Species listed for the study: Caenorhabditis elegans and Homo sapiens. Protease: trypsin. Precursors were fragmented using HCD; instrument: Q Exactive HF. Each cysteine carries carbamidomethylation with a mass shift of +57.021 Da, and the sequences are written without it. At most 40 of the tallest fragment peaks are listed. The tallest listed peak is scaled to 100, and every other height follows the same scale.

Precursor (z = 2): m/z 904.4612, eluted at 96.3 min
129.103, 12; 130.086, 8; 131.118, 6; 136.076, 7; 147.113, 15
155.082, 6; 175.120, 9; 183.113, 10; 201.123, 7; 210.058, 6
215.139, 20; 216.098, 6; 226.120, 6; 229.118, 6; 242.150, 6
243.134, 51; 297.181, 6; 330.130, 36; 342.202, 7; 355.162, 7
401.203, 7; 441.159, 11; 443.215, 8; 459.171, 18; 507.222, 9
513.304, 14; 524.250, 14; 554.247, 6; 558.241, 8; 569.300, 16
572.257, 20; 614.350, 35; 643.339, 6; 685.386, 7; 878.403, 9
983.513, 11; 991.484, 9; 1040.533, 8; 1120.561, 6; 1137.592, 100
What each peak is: {"147.113": "y1 +K", "614.350": "y5", "685.386": "y6 +A", "983.513": "y9 +PSN", "1040.533": "y10 +G", "1137.592": "y11 +P", "569.300": "y11^2", "243.134": "b2 +IE", "342.202": "b3 +V", "572.257": "b5 +DD", "129.103": "y1-H2O", "130.086": "y1-NH3", "1120.561": "y11-NH3", "554.247": "b5-H2O", "215.139": "a2", "155.082": "PG internal", "201.123": "EV-CO internal", "226.120": "PQ internal", "229.118": "EV internal", "330.130": "VDD internal", "355.162": "PQE internal", "459.171": "EVDD internal", "524.250": "PGPSNA internal"}
Best match: IEVDDVPGPSNAPQEIK, 99%
Backbone bonds with an ion: 9 of 16
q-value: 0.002
Protein match: Paired amphipathic helix protein sin-3 (sin-3, A5JYW9)
Position in protein: 541-557
Organism: Caenorhabditis elegans
Order not fixed by the main ion series: I1-E2, P9-N11, P13-I16